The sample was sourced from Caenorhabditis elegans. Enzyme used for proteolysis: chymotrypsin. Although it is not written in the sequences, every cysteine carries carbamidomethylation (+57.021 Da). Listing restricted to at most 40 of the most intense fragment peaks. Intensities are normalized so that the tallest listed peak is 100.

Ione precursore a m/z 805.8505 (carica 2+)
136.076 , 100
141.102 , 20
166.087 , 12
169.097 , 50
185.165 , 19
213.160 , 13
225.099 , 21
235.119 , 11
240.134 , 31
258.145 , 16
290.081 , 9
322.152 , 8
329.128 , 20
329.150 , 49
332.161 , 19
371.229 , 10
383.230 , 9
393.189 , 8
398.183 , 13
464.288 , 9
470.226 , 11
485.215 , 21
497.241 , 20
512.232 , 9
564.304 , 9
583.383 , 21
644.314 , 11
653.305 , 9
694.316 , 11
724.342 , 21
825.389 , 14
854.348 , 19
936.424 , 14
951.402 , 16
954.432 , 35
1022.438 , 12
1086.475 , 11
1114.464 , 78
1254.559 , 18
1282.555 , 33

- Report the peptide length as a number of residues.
  It has 14 residues.

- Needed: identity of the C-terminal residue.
  The residue is phenylalanine (F).

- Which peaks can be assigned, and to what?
  166.087: y1, 329.150: y2, 497.241: y4, 398.183: b3, 485.215: b4, 653.305: b6, 724.342: b7, 825.389: b8, 954.432: b9, 1114.464: b10, 1282.555: b12, 936.424: b9-H2O, 1086.475: a10, 1254.559: a12, 141.102: PA-CO internal, 169.097: PA internal, 225.099: HS internal, 235.119: PH internal, 240.134: PAA internal, 290.081: EC internal, 322.152: PHS internal, 329.128: CPA internal, 332.161: PAY internal, 393.189: HSPA internal, 470.226: PAATE internal, 136.076: imm. Y

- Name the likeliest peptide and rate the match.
  1. YPHSPAATECPAYF - 99%